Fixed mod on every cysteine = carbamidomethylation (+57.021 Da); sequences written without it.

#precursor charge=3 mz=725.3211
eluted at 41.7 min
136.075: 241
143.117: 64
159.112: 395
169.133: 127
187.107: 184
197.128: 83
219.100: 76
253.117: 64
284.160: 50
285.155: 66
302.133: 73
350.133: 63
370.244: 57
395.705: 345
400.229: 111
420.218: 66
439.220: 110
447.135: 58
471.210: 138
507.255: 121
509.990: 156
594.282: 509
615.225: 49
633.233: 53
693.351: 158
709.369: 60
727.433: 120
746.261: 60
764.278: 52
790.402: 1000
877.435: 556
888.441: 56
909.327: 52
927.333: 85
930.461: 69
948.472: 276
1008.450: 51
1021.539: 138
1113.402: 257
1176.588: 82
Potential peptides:
* SVDSEDMYADLASPVSSASSR	very strong
Mods: none | Theoretical neutral mass: 2172.9481 Da | Mass error: -3.0 ppm | Intensity explained: 82% | Bond coverage: 14 of 20 | Taxon: Homo sapiens | Order taken from the database: S1-V2, S4-D6, A18-R21
Marked peaks: 136.08 = immonium Y, 159.11 = a2, 169.13 = int. PV-CO, 187.11 = b2, 197.13 = int. PV, 284.16 = int. SPV, 302.13 = b3, 350.13 = int. YAD, 395.71 = y8 2+, 420.22 = y4, 439.22 = y9 2+, 447.14 = int. DSED, 507.26 = y5, 594.28 = y6, 615.23 = b6-H2O, 633.23 = b6, 693.35 = y7, 746.26 = b7-H2O, 764.28 = b7, 790.40 = y8, 877.44 = y9, 909.33 = b8-H2O, 927.33 = b8, 930.46 = y10-H2O, 948.47 = y10, 1113.40 = b10, 1176.59 = y12

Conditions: The sample material stems from Homo sapiens. The technique used to fragment the peptides was HCD.